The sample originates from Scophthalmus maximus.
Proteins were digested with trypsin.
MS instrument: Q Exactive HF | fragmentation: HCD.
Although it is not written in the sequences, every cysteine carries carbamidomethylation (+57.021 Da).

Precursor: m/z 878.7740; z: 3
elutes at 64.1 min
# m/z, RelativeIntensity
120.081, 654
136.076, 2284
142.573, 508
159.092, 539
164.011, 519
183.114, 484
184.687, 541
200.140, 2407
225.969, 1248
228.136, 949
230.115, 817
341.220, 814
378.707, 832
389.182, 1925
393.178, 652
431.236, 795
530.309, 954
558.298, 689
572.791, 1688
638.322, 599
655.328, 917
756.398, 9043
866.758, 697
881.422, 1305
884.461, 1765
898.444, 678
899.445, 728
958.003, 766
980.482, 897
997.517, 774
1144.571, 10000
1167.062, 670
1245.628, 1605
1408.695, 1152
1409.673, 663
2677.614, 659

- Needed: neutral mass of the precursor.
  2633.300 Da, i.e. (m/z − 1.00728) × 3.

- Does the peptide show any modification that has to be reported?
  No, there is none to report.

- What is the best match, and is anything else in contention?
  #1 NLLENAGWVTQYTPYQPEVAQGR	99%

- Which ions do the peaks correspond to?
  136.076 Y immonium
159.092 W immonium
200.140 a2+
228.136 b2+
230.115 TQ internal
341.220 b3+
378.707 y7++
389.182 PYQ internal
393.178 TQY internal
431.236 y4+
530.309 y5+
572.791 y10++
638.322 b6-NH3+
756.398 y7+
881.422 b8-NH3+
884.461 y8+
898.444 b8+
899.445 b8+ isotope
980.482 b9-NH3+
997.517 b9+
1144.571 y10+
1245.628 y11+
1408.695 y12+

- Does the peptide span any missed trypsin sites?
  None were missed.

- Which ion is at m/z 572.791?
  The peak at m/z 572.791 is y10++: the last 10 residues (PYQPEVAQGR), charge 2+.